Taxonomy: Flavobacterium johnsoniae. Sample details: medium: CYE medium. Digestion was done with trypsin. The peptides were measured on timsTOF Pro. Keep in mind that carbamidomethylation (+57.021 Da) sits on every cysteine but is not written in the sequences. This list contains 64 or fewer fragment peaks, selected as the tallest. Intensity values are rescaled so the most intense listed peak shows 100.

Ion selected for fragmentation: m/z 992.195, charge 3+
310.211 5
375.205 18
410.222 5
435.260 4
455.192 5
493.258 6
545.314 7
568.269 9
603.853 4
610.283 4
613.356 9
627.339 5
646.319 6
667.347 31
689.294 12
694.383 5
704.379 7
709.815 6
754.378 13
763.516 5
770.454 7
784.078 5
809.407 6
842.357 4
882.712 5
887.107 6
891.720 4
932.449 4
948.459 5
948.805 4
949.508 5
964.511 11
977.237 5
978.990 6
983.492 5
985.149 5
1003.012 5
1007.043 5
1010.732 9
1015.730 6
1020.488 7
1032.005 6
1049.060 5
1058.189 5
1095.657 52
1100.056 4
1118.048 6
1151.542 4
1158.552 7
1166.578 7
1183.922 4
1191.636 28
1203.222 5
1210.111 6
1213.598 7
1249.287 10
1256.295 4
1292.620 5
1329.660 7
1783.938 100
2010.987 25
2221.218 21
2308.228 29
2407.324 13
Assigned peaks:
ion	m/z
y(3)	375.205
y(5)	545.314
y(10)	1095.657
y(12)++	694.383
y(16)	1783.938
y(21)	2221.218
y(22)	2308.228
y(23)	2407.324
b(4)	568.269
b(5)	667.347
b(6)	754.378
b(8)	964.511
b(11)	1191.636
y(11)-H2O++	603.853
internal PIV	310.211
internal YQY	455.192
Rank 1: IYQYVSPIGGIPQGNYEPIVQLVAPMK (prob. 0.90)
Formula: C139H216N32O38S; From protein: Uncharacterized protein (SAMN05444388_11161, A0A1M5TBR5); Residues: 465-491; Neutral mass: 2973.563 Da